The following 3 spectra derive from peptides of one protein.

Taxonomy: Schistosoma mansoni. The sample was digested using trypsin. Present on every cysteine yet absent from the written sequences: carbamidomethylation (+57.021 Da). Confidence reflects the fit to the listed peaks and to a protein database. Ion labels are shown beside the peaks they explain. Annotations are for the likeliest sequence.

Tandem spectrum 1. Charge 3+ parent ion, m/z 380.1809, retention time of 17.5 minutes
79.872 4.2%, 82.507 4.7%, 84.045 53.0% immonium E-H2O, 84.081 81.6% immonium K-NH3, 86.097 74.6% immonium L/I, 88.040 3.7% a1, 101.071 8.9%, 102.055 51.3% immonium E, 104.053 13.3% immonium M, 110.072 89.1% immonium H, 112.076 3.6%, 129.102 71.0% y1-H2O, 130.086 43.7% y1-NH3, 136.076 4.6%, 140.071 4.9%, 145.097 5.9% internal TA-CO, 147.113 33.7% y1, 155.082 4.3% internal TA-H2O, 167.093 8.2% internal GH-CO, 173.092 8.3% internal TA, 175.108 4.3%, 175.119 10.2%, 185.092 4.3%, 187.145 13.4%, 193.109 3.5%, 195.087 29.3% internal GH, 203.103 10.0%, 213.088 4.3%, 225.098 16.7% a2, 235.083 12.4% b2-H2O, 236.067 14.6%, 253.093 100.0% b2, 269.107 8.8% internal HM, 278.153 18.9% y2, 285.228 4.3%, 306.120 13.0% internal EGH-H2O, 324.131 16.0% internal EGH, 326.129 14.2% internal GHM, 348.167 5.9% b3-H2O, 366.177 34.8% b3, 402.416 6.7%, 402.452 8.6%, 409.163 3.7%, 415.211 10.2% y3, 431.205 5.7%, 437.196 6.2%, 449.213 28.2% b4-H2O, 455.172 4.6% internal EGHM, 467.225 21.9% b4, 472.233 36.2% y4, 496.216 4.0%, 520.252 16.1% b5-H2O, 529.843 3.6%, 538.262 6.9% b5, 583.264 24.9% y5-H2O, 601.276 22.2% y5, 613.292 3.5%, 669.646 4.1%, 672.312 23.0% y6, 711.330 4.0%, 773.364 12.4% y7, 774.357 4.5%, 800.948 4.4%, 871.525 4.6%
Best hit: DHITAEGHMK
Estimated probability: 0.99
Alternative assignments: none

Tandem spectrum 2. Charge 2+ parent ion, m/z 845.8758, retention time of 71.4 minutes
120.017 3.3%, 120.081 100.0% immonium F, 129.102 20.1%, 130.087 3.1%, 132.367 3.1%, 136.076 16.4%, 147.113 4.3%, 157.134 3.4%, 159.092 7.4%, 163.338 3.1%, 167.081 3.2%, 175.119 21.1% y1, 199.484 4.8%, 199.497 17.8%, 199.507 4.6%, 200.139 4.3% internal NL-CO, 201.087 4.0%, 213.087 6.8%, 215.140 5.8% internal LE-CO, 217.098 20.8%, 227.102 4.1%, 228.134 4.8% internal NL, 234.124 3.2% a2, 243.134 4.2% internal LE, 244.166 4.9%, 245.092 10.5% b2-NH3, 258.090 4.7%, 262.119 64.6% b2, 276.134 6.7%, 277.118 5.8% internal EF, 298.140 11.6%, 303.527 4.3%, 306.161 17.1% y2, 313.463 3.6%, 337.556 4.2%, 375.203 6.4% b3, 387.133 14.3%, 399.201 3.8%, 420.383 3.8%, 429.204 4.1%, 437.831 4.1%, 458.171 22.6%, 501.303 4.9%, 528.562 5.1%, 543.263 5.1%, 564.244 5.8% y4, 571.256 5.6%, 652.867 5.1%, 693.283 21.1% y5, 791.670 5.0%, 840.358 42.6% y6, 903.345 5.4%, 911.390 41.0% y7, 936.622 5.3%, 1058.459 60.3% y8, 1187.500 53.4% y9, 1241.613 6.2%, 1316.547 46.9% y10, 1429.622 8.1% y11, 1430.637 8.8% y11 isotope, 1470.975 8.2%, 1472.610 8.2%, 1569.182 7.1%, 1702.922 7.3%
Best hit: FNLEEFAFEEEMR
Estimated probability: 0.99
Alternative assignments: none

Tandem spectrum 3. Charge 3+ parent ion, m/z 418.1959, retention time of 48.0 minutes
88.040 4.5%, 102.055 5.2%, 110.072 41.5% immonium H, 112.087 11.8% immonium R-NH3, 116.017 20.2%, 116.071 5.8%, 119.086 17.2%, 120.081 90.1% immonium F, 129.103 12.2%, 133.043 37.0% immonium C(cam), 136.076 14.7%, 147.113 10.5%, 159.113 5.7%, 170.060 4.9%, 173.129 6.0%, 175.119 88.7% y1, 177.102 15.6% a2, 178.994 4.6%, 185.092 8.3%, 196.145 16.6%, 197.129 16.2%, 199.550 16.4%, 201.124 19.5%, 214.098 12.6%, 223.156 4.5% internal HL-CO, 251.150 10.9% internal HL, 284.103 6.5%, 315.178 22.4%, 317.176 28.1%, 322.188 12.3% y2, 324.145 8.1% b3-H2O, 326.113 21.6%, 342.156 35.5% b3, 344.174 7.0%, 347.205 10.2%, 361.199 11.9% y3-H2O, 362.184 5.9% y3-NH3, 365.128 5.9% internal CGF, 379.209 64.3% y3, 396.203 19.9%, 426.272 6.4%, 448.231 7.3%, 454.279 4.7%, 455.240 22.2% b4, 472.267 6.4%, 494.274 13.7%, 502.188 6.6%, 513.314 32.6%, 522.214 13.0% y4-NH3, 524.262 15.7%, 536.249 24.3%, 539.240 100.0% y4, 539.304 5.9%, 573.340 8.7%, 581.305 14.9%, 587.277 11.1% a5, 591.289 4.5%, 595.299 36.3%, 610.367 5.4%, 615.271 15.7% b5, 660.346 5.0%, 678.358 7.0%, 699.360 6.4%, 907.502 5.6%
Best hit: GFHLCVCGFR
Estimated probability: 0.99
Alternative assignments: none
Another precursor seems to contribute: KPSLFPSFATR, charge 3, m/z 417.57; its peaks: y3 347.205, b4 426.272, y4 494.274, b5 573.340, y5 581.305, y6 678.358

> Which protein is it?
C2H2-type domain-containing protein (A0A5K4F0M7).

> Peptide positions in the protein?
DHITAEGHMK (212-221), FNLEEFAFEEEMR (392-404), GFHLCVCGFR (434-443).

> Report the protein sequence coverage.
They cover 6% of the protein, 33 of its 582 residues.